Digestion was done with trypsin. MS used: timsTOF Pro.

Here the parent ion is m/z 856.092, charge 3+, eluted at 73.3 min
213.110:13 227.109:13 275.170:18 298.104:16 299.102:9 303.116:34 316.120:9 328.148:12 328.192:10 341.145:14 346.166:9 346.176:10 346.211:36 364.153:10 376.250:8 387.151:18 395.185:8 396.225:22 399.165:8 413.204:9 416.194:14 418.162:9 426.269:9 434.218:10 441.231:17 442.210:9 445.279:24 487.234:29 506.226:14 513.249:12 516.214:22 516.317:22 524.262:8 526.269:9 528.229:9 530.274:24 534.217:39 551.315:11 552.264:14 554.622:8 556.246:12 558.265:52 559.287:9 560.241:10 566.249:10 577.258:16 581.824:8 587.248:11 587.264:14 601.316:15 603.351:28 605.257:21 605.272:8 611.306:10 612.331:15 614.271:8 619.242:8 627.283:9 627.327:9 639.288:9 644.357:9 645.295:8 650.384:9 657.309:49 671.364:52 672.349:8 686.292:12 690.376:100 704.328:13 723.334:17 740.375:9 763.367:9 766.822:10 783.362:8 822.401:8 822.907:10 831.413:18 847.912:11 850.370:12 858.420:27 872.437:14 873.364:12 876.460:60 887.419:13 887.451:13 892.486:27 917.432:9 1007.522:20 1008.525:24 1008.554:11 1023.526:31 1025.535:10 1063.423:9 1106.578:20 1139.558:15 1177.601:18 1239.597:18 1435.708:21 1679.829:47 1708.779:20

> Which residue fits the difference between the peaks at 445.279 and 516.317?
Difference 71.038, in line with alanine (A) (residue mass 71.037).

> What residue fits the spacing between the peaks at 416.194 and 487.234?
The residue matching the gap of 71.040 is alanine (A), residue mass 71.037.

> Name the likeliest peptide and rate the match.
{"AAC[+57.0215]LAALSEPETLTDFWSSAVQAK": 0.99}

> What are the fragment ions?
- b(3), 303.116
- y(3), 346.211
- int(TDF), 364.153
- b(4), 416.194
- y(4), 445.279
- b(5), 487.234
- y(5), 516.317
- a(6), 530.274
- b(6), 558.265
- y(6), 603.351
- y(11)-H2O 2+, 611.306
- int(PETLTD), 657.309
- b(7), 671.364
- y(7), 690.376
- b(8)-H2O, 740.375
- y(14)-NH3 2+, 783.362
- y(15)-H2O 2+, 831.413
- y(8), 876.460
- b(9), 887.419
- y(9), 1023.526
- y(11), 1239.597
- y(13)-H2O, 1435.708
- y(15), 1679.829

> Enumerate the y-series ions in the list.
y3, y4, y5, y6, y7, y8, y9, y11 and y15.

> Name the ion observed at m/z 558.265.
At m/z 558.265: b(6), corresponding to the first 6 residues (AACLAA), charge 1+.

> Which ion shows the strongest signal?
That's y(7) at m/z 690.376, in other words the last 7 residues (SSAVQAK), charge 1+.

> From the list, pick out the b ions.
b3, b4, b5, b6, b7 and b9.